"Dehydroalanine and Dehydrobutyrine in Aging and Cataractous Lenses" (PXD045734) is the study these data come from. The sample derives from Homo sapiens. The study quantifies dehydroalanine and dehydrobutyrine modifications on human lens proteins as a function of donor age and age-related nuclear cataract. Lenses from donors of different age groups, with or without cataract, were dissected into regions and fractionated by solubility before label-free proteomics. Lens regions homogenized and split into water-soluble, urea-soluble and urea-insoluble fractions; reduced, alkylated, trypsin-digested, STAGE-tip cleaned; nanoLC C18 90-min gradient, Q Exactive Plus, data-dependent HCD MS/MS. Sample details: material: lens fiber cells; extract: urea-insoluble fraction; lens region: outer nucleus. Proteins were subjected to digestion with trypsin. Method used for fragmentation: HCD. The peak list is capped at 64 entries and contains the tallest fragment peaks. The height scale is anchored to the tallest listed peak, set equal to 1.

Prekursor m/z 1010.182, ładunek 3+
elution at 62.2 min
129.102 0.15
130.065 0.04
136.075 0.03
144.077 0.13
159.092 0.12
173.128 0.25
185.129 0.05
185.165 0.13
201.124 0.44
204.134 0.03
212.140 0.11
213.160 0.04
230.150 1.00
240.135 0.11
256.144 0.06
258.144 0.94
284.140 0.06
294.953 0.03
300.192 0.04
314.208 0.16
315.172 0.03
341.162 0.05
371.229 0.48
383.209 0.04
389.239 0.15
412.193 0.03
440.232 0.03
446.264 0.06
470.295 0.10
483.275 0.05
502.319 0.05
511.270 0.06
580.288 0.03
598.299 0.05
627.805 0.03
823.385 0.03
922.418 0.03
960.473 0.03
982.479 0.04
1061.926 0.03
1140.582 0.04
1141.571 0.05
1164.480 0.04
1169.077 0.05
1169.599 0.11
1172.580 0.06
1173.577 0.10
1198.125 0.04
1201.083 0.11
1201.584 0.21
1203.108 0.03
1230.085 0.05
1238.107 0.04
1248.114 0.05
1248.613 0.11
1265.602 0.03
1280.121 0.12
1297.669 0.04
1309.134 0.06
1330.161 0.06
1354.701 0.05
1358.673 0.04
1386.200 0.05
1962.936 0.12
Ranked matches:
  (cam)-SIIVSAGPWVAFEQSNFRGEM(ox)FILEK (0.35)
Observed mass: 3027.524 Da
Assignments:
129.102 y1-H2O
159.092 Imm-W
185.165 int IV-CO
213.160 int IV
230.150 a2
240.135 b2-H2O
256.144 int PW-CO
258.144 b2
284.140 int PW
300.192 int IVS
341.162 int GPW
371.229 b3
383.209 int PWV
389.239 y3
440.232 int GPWV
470.295 b4
502.319 y4
982.479 y8
1172.580 y19^2
1201.083 y20^2
1201.584 y20^2 13C
1248.114 y22-CH4SO^2
1248.613 y22-CH4SO^2 13C
1280.121 y22^2
1386.200 y24^2